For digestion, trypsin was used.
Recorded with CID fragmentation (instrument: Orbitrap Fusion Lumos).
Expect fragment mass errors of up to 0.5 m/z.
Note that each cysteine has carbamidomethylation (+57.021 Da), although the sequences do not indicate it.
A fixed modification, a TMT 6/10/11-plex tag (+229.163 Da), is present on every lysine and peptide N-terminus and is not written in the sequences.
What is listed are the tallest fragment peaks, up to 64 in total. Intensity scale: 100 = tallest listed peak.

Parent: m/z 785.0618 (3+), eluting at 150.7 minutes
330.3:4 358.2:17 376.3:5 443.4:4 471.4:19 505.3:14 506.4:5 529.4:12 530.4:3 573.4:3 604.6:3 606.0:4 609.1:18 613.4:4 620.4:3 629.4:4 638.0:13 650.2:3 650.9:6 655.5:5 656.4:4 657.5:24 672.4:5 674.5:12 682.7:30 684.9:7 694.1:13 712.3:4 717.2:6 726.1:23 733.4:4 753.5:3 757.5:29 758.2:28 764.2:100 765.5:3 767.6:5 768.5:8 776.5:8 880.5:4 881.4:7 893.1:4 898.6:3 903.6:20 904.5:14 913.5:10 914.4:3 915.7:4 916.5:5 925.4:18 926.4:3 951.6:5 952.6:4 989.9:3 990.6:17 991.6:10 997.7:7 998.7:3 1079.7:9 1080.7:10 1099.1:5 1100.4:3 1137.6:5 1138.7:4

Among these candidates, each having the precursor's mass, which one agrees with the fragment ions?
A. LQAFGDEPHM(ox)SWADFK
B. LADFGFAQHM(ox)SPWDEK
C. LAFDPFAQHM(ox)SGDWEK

B: LADFGFAQHM(ox)SPWDEK. How many b and y ions does each candidate match? 7 for A, 17 for B and 6 for C.

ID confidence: near certain
Fragment assignments: y1 376.3 | y2 505.3 | y2 iso1 506.4 | b3 529.4 | b3 iso1 530.4 | b9^2+ or y13^3+ 609.1 | y3 620.4 | y8^2+ 638.0 | b10^2+ 682.7 | b11^2+ 726.1 | b6 880.5 | y5 903.6 | y5 iso1 904.5 | b14^2+ 925.4 | b7 951.6 | b7 iso1 952.6 | y6 990.6 | y6 iso1 991.6 | b8 1079.7 | y7 1137.6 | y7 iso1 1138.7